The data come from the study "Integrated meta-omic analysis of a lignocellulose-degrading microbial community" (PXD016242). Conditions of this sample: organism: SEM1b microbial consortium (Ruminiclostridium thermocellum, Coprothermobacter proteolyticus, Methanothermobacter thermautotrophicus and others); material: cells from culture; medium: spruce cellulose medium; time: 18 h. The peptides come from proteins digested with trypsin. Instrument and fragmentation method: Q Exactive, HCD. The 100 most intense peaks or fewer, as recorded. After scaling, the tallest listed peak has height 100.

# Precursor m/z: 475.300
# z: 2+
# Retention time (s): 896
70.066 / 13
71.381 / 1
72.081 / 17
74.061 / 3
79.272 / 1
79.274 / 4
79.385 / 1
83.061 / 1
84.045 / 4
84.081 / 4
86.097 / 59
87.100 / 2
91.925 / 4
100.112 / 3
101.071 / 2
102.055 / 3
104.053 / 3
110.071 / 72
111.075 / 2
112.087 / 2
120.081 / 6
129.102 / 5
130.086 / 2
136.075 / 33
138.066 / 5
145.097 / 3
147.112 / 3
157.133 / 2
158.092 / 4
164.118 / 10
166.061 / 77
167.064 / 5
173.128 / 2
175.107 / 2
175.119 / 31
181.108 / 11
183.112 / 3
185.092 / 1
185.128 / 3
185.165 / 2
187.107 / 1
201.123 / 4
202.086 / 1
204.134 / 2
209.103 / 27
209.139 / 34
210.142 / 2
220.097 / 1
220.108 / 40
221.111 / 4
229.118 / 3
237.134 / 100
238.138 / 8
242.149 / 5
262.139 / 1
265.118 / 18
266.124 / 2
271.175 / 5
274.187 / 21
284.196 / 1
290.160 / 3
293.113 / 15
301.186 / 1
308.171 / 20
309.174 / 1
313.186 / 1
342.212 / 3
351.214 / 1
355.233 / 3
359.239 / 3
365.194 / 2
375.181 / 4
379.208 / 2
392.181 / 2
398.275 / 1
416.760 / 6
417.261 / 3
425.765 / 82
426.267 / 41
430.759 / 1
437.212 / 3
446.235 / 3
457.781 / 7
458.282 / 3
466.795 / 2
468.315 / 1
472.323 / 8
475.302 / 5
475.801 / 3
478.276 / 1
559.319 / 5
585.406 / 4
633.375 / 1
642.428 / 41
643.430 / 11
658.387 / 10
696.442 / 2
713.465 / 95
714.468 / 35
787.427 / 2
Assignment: VHAGILAIR
Posterior probability: 99%
Mods: none | Theoretical neutral mass: 948.5869 Da | Share of listed intensity explained: 67% | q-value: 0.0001 | Source protein: Bifunctional purine biosynthesis protein PurH (purH, A3DEU9) | Organism: Acetivibrio thermocellus | Precursor neutral mass: 948.585 Da
Annotated peaks: 237.134 [b2+], 713.465 [y7+], 425.765 [y8++], 110.071 [Imm-H], 86.097 [Imm-L/I], 426.267 [y8++ isotope], 642.428 [y6+], 714.468 [y7+ isotope], 209.139 [a2+], 175.119 [y1+], 209.103 [int(HA)], 308.171 [b3+], 72.081 [Imm-V], 181.108 [int(HA-CO)], 643.430 [y6+ isotope], 238.138 [b2+ isotope], 472.323 [y4+], 475.302 [parent++], 271.175 [y2-NH3+], 242.149 [int(AGI)], 158.092 [y1-NH3+], 585.406 [y5+], 355.233 [int(AGIL)], 475.801 [parent++ isotope], 290.160 [b3-H2O+], 185.128 [int(LA)], 342.212 [y3-NH3+], 359.239 [y3+], 87.100 [Imm-L/I isotope], 157.133 [int(LA-CO)], 696.442 [y7-NH3+], 210.142 [a2+ isotope], 379.208 [int(HAGI)], 111.075 [Imm-H isotope], 365.194 [b4+], 266.124 [int(HAG)], 112.087 [Imm-R-NH3], 284.196 [int(GIL)], 478.276 [b5+], 309.174 [b3+ isotope]